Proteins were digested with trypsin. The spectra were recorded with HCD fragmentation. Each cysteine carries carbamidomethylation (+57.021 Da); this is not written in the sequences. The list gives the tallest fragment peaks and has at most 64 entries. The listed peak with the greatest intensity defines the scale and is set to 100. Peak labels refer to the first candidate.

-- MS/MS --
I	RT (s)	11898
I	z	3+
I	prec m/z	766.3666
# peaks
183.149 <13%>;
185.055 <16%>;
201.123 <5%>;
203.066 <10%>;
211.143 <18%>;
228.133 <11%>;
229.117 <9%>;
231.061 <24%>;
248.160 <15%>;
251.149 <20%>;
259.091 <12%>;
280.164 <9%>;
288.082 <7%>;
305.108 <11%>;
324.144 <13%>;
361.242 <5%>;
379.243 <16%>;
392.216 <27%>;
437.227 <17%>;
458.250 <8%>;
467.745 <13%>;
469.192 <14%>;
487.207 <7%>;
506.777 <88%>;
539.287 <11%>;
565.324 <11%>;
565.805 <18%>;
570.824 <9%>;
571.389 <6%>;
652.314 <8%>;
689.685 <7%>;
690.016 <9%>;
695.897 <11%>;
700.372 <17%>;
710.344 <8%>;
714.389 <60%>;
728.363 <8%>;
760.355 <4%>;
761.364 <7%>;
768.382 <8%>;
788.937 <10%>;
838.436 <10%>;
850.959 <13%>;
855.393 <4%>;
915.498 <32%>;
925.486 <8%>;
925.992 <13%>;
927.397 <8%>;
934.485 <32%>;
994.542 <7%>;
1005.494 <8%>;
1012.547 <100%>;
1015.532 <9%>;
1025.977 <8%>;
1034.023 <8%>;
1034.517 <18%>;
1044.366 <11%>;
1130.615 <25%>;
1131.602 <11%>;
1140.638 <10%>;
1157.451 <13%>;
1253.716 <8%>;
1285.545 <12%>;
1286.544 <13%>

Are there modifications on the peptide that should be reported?
No reportable modification.

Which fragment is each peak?
y2 248.160, y3 361.242, y8 915.498, y8++ 458.250, y9 1012.547, y9++ 506.777, y10 1140.638, y10++ 570.824, y11 1253.716, y12++ 695.897, y13++ 788.937, y15++ 925.486, y16++ 1005.494, y17++ 1034.023, y17+++ 689.685, b2 231.061, b3 288.082, b8 1044.366, b9 1157.451, b10 1285.545, y6-NH3 714.389, y9-H2O 994.542, a2 203.066, parent-H2O+++ 760.355, int. PL-CO 183.149, int. PL 211.143, int. HL 251.149, int. WH 324.144, int. HLK 379.243, int. LWH 437.227, int. WHLK 565.324, int. PPSCPL 652.314, y17+++ isotope 690.016, y15++ isotope 925.992, y17++ isotope 1034.517, b10 isotope 1286.544

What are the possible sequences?
#1 DDGCCLWHLKPPSCPLLTK (confidence 99%)